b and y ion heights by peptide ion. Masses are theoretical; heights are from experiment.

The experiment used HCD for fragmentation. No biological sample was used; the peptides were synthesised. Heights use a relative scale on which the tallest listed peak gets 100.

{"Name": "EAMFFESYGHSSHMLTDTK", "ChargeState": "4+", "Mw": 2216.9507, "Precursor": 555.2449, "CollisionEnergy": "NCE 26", "peaks": [[580.595, 100, "y15+++"], [248.160, 93, "y2+"], [732.333, 84, "y13++"], [796.854, 64, "y14++"], [629.617, 62, "y16+++"], [870.388, 41, "y15++"], [607.285, 28, "y11++"], [688.817, 24, "y12++"], [531.572, 21, "y14+++"], [201.087, 21, "b2+"], [147.113, 16, "y1+"], [488.558, 16, "y13+++"], [577.319, 12, "y5+"], [510.245, 8, "y9++"], [464.235, 8, "y4+"], [332.127, 4, "b3+"], [578.774, 4, "y10++"], [943.923, 4, "y16++"], [708.360, 4, "y6+"], [363.187, 3, "y3+"]]}

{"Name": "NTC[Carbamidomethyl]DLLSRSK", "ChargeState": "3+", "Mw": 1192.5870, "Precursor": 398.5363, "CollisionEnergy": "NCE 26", "peaks": [[477.278, 100, "y4+"], [489.755, 86, "y8++"], [590.362, 50, "y5+"], [409.740, 50, "y7++"], [540.279, 47, "y9++"], [352.227, 29, "y6++"], [295.685, 24, "y5++"], [703.446, 23, "y6+"], [818.473, 21, "y7+"], [239.143, 17, "y4++"], [216.098, 16, "b2+"], [390.246, 7, "y3+"], [147.113, 7, "y1+"], [524.248, 6, "b9++"], [491.155, 6, "b4+"], [234.145, 4, "y2+"], [604.240, 1, "b5+"]]}

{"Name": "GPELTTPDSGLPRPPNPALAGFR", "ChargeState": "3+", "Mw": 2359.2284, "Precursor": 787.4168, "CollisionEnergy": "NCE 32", "peaks": [[881.473, 100, "y17++"], [982.521, 54, "y19++"], [775.434, 50, "y15++"], [284.124, 38, "b3+"], [931.997, 34, "y18++"], [1039.568, 26, "y10+"], [1039.063, 16, "y20++"], [155.081, 16, "b2+"], [832.947, 10, "y16++"], [646.865, 9, "y12++"], [1103.584, 8, "y21++"], [397.208, 6, "b4+"], [731.917, 6, "y14++"], [175.119, 5, "y1+"], [498.256, 5, "b5+"], [599.304, 3, "b6+"], [520.288, 3, "y10++"], [731.420, 2, "y7+"], [423.235, 2, "y8++"], [703.407, 1, "y13++"], [598.338, 1, "y11++"]]}

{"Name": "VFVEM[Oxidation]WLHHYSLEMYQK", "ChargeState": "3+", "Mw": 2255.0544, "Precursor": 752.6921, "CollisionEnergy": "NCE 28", "peaks": [[1005.466, 100, "y15++"], [247.144, 87, "b2+"], [955.932, 59, "y14++"], [891.411, 30, "y13++"], [1079.000, 26, "y16++"], [817.893, 23, "y12++"], [147.113, 22, "y1+"], [1061.497, 16, "y8+"], [844.401, 16, "b13++"], [898.434, 14, "y7+"], [1198.556, 14, "y9+"], [668.311, 14, "y10++"], [724.853, 12, "y11++"], [438.235, 7, "y3+"], [346.213, 7, "b3+"], [1335.615, 6, "y10+"], [569.275, 6, "y4+"], [909.921, 5, "b14++"], [275.171, 5, "y2+"], [599.782, 5, "y9++"], [159.090, 3, "W immonium"]]}

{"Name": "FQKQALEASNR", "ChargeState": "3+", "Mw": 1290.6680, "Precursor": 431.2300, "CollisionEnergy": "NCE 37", "peaks": [[447.231, 100, "y4+"], [576.274, 99, "y5+"], [376.194, 46, "y3+"], [175.119, 35, "y1+"], [760.395, 23, "y7+"], [276.134, 21, "b2+"], [689.358, 20, "y6+"], [888.453, 17, "y8+"], [532.288, 16, "b4+"], [603.325, 13, "b5+"], [289.162, 10, "y2+"], [404.229, 2, "b3+"], [302.166, 2, "b5++"]]}

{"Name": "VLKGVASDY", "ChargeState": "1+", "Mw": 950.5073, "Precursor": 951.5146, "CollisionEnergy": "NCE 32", "peaks": [[398.276, 100, "b4+"], [739.362, 95, "y7+"], [497.345, 68, "b5+"], [568.382, 40, "b6+"], [341.255, 22, "b3+"], [213.160, 19, "b2+"], [852.446, 19, "y8+"], [770.441, 17, "b8+"], [655.414, 13, "b7+"], [297.108, 12, "y2+"], [384.140, 11, "y3+"], [182.081, 11, "y1+"], [455.177, 9, "y4+"], [611.267, 9, "y6+"]]}

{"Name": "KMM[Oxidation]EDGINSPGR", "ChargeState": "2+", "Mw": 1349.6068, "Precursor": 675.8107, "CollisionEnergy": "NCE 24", "peaks": [[611.763, 100, "y11++"], [1222.519, 66, "y11+"], [700.374, 62, "y7+"], [651.248, 58, "b5+"], [944.443, 28, "y9+"], [1091.479, 23, "y10+"], [815.401, 21, "y8+"], [416.225, 19, "y4+"], [536.221, 17, "b4+"], [1022.428, 16, "b9+"], [329.193, 15, "y3+"], [175.119, 12, "y1+"]]}

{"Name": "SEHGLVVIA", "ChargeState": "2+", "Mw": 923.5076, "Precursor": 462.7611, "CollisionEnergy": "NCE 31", "peaks": [[623.315, 100, "b6+"], [722.383, 76, "b7+"], [524.246, 44, "b5+"], [203.139, 25, "y2+"], [411.162, 21, "b4+"], [354.141, 7, "b3+"], [835.467, 2, "b8+"], [312.161, 1, "b6++"]]}

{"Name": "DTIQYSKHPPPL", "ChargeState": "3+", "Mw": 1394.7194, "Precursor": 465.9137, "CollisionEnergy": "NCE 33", "peaks": [[423.260, 100, "y4+"], [229.155, 62, "y2+"], [326.207, 59, "y3+"], [132.102, 44, "y1+"], [217.082, 42, "b2+"], [590.330, 16, "y10++"], [533.788, 11, "y9++"], [938.509, 10, "y8+"], [487.241, 9, "b8++"], [469.758, 8, "y8++"], [775.446, 7, "y7+"], [560.319, 5, "y5+"], [535.767, 5, "b9++"], [330.166, 5, "b3+"], [388.227, 4, "y7++"], [584.293, 4, "b10++"], [458.225, 2, "b4+"]]}

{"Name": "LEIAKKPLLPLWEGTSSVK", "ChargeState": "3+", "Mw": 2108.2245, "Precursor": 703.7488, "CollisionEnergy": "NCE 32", "peaks": [[243.134, 100, "b2+"], [893.436, 74, "y8+"], [552.290, 55, "y10++"], [1103.573, 52, "y10+"], [707.357, 46, "y7+"], [578.314, 42, "y6+"], [147.113, 27, "y1+"], [1006.520, 18, "y9+"], [356.218, 16, "b3+"], [1006.666, 15, "b9+"], [1426.794, 10, "y13+"], [427.255, 10, "b4+"], [246.181, 7, "y2+"], [447.222, 6, "y8++"], [521.293, 6, "y5+"], [683.445, 5, "b6+"], [420.245, 4, "y4+"], [333.213, 3, "y3+"]]}

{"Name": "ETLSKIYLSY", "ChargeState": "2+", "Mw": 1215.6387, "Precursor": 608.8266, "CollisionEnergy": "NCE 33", "peaks": [[182.081, 100, "y1+"], [269.113, 89, "y2+"], [873.472, 15, "y7+"], [231.098, 13, "b2+"], [835.456, 11, "b7+"], [672.393, 9, "b6+"], [986.556, 7, "y8+"], [786.440, 6, "y6+"], [948.540, 5, "b8+"], [382.197, 4, "y3+"], [559.309, 3, "b5+"], [431.214, 3, "b4+"], [344.182, 3, "b3+"], [545.261, 2, "y4+"], [1035.572, 2, "b9+"], [658.345, 1, "y5+"]]}

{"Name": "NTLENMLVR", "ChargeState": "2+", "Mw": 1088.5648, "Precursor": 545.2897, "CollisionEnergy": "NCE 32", "peaks": [[761.397, 100, "y6+"], [874.482, 89, "y7+"], [632.355, 52, "y5+"], [216.098, 34, "b2+"], [175.119, 29, "y1+"], [387.271, 13, "y3+"], [518.312, 13, "y4+"], [274.187, 12, "y2+"], [975.529, 6, "y8+"], [329.182, 5, "b3+"]]}

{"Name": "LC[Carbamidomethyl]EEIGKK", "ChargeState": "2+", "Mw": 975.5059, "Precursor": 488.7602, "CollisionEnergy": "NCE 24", "peaks": [[703.398, 100, "y6+"], [863.429, 57, "y7+"], [432.218, 52, "y7++"], [274.122, 45, "b2+"], [147.113, 28, "y1+"], [574.356, 16, "y5+"], [532.207, 14, "b4+"], [332.229, 12, "y3+"], [445.313, 10, "y4+"], [403.165, 9, "b3+"], [275.208, 6, "y2+"], [645.291, 6, "b5+"], [830.408, 4, "b7+"], [702.313, 2, "b6+"]]}

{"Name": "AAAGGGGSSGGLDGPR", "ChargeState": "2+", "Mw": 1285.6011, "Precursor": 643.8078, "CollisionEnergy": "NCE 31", "peaks": [[329.193, 100, "y3+"], [1073.497, 92, "y13+"], [758.379, 90, "y8+"], [959.454, 72, "y11+"], [671.347, 71, "y7+"], [143.081, 71, "b2+"], [1016.476, 66, "y12+"], [572.771, 66, "y14++"], [902.433, 64, "y10+"], [845.411, 57, "y9+"], [537.252, 44, "y13++"], [214.119, 33, "b3+"], [1144.534, 27, "y14+"], [444.220, 23, "y4+"], [614.326, 21, "y6+"], [508.741, 19, "y12++"], [271.140, 19, "b4+"], [608.289, 17, "y15++"], [328.162, 14, "b5+"], [175.119, 14, "y1+"], [480.231, 10, "y11++"], [385.183, 9, "b6+"], [557.304, 9, "y5+"], [272.172, 7, "y2+"], [529.237, 6, "b8+"], [442.204, 6, "b7+"], [423.209, 5, "y9++"], [843.396, 5, "b12+"], [451.720, 3, "y10++"], [673.290, 3, "b10+"], [616.269, 3, "b9+"]]}